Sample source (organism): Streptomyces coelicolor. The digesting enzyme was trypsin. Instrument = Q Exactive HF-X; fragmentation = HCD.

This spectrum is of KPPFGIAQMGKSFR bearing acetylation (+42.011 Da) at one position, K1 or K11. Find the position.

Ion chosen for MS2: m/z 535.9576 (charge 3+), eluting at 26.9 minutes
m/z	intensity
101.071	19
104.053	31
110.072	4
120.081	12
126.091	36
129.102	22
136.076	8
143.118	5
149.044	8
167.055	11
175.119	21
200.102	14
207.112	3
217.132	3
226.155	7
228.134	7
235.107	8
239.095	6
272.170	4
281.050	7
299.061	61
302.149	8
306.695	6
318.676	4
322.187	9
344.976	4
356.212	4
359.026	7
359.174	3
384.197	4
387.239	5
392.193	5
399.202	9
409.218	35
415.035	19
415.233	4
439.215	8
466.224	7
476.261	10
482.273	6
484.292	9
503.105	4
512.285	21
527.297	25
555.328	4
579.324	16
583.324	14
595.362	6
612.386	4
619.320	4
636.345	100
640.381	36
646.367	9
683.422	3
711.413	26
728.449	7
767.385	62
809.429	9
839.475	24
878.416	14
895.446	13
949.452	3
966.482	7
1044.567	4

y5 at 636.345, b6 at 640.381 and y6 at 767.385 can be explained by K11 but not by K1. K11 is the site: KPPFGIAQMGK[Acetyl]SFR.

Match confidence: 99%
Labelled peaks: y5 636.345, y6 767.385, imm(K(ac)-NH3) 126.091, b6 640.381, y3 409.218, imm(M) 104.053, b7 711.413, b5 527.297, b8 839.475, int. PPFGI 512.285, y1 175.119, imm(Q) 101.071, y4 579.324, int. AQ 200.102, int. PPFGIA 583.324, y7-NH3 878.416, y7 895.446, imm(F) 120.081, int. PPFG 399.202, y2 322.187, y7-H2O 2+ 439.215, int. SF 235.107, int. PFG 302.149, int. GK[Acetyl] 228.134, y8 966.482, b2 226.155, imm(K(ac)) 143.118, y3-NH3 392.193, int. PFGI 415.233, b7 2+ 356.212, a6 612.386, y5 2+ 318.676, y6 2+ 384.197, y5-NH3 619.320, a7 683.422, int. MGK[Acetyl] 359.174, int. SF-CO 207.112, y8-NH3 949.452